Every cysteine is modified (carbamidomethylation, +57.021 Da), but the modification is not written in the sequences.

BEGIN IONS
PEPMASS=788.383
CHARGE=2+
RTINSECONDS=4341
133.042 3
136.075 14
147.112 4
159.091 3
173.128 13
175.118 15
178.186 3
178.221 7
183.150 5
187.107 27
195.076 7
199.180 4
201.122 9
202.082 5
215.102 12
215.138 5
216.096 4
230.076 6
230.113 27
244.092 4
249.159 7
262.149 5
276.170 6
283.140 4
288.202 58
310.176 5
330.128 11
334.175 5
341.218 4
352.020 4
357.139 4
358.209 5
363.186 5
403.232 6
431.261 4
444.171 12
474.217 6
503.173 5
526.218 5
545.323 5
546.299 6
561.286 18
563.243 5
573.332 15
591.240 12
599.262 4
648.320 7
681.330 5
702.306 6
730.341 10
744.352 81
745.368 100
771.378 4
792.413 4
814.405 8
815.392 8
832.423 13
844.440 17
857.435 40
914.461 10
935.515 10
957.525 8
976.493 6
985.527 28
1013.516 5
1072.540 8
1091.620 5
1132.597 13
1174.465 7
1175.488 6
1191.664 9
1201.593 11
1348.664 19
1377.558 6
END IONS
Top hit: DVDNFKLPEDDLR (99%)
Chemical formula: C68H106N18O25 | Theoretical neutral mass: 1574.7577 Da | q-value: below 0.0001 | From protein: Matrix metalloproteinase-15 (MMP15, P51511) | Species: Homo sapiens | Observed mass: 1574.751 Da | Order not fixed by the main ion series: D1-V2, P8-D10
Fragment annotation: y1 at 175.118, a2 at 187.107, internal-DN-28 at 202.082, b2 at 215.102, internal-DN at 230.076, internal-FK at 276.170, y2 at 288.202, b3 at 330.128, y3 at 403.232, b4 at 444.171, a5 at 563.243, b5 at 591.240, y11^2 at 681.330, b6-17 at 702.306, y6 at 744.352, b7-18 at 814.405, b7-17 at 815.392, b7 at 832.423, y7 at 857.435, y8 at 985.527, y9 at 1132.597

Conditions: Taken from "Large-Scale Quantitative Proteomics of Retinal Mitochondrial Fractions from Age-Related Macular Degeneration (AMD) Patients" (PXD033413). Species: Homo sapiens. Sample conditions: material: retinal pigment epithelium, organelle-enriched fraction; clinical group: early AMD (Minnesota Grading System stage 2). Digestion was done with trypsin. Spectrometer: Orbitrap Fusion Lumos.